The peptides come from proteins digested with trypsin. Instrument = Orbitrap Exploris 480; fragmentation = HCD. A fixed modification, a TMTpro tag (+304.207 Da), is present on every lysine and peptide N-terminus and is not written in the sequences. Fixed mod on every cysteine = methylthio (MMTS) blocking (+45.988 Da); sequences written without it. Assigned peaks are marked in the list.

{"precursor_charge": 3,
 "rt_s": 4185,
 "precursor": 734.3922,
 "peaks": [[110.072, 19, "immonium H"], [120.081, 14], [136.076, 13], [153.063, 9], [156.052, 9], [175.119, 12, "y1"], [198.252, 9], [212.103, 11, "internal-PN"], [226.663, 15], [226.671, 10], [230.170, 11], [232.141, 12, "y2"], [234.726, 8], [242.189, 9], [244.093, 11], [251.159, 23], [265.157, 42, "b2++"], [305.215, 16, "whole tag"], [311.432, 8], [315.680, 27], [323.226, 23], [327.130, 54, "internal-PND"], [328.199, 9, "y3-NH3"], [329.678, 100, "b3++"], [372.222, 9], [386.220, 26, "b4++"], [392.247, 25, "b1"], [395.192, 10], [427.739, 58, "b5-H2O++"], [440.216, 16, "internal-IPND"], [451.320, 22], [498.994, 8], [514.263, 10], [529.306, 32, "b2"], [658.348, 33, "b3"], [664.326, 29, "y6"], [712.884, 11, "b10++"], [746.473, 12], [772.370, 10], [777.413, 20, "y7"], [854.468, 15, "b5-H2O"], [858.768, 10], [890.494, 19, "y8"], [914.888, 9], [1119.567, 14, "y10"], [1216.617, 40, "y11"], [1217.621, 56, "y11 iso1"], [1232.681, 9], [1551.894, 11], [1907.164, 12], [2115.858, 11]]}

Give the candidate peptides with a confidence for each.
1. SHELTIPNDLIGCIIGR (near certain)